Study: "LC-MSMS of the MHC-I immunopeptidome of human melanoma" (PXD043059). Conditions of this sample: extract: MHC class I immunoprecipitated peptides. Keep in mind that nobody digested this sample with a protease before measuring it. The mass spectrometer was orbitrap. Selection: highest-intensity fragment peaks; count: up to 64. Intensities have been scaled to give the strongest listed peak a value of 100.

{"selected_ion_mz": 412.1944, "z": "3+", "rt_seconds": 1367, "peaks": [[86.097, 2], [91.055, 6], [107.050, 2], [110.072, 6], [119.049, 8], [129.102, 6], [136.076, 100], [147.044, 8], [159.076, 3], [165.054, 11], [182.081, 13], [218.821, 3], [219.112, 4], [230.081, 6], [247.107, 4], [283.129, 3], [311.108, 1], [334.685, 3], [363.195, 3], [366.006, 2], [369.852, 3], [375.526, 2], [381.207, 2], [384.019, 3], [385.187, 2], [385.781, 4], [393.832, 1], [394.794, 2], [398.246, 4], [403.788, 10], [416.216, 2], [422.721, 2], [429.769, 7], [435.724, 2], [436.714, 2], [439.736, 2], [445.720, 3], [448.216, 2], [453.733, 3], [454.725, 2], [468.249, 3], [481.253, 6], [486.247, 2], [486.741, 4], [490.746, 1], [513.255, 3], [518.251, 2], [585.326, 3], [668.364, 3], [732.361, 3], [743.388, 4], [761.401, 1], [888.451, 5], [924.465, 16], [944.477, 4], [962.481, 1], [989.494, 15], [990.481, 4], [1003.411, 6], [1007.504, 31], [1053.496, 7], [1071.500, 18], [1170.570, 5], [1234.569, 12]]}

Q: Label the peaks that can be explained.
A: y1 = 182.08; y2 = 283.13; y4 = 468.25; y6 = 761.40; y6 2+ = 381.21; y7 = 924.47; y8 = 1071.50; b2 = 311.11; b6 2+ = 448.22; b8 = 1053.50; y6-H2O = 743.39; y7-H2O 2+ = 453.73; y8-CH4SO = 1007.50; b2-CH4SO = 247.11; b7-CH4SO = 888.45; b8-CH4SO = 989.49; b8-H2O 2+ = 518.25; precursor = 1234.57; int GT = 159.08; int YRHK = 585.33; imm(H) = 110.07; imm(Y) = 136.08

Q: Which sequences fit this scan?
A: YM(+15.99)YRHKGTY (confidence 99%)

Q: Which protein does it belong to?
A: Glycophorin-C (GYPC, P04921), residues 83 to 91.